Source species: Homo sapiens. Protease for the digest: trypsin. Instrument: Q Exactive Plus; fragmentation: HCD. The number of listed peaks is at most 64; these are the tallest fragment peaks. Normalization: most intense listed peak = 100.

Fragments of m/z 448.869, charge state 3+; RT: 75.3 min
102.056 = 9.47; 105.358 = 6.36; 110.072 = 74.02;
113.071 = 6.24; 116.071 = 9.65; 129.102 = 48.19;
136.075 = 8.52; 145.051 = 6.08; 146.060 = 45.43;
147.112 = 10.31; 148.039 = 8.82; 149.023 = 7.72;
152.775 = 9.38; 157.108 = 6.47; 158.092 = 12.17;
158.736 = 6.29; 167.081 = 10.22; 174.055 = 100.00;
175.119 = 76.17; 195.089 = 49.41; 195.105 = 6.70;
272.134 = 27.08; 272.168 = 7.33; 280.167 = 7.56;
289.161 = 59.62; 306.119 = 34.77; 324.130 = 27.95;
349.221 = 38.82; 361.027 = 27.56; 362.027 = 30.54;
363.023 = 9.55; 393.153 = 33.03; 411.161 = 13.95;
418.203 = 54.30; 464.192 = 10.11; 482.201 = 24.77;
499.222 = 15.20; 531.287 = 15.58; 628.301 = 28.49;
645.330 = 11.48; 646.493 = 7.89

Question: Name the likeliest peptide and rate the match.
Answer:
1. [+42.0106]-MM[+15.9949]RRT[+79.9663]LENR (0.85)
2. [+42.0106]-M[+15.9949]MRRT[+79.9663]LENR (0.15)
Same sequence; the site is what is uncertain.

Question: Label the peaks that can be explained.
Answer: 174.06 = b1 | 175.12 = y1 | 289.16 = y2 | 418.20 = y3 | 272.13 = y2-NH3 | 531.29 = y4 | 158.09 = y1-NH3 | 102.06 = immonium E | 157.11 = y1-H2O

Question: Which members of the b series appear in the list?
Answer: b1.

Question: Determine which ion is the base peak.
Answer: That's b1 at m/z 174.055, in other words the first residue (M), charge 1+.

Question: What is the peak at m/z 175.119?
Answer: mz=175.119; ion=y1; description=the last residue (R), charge 1+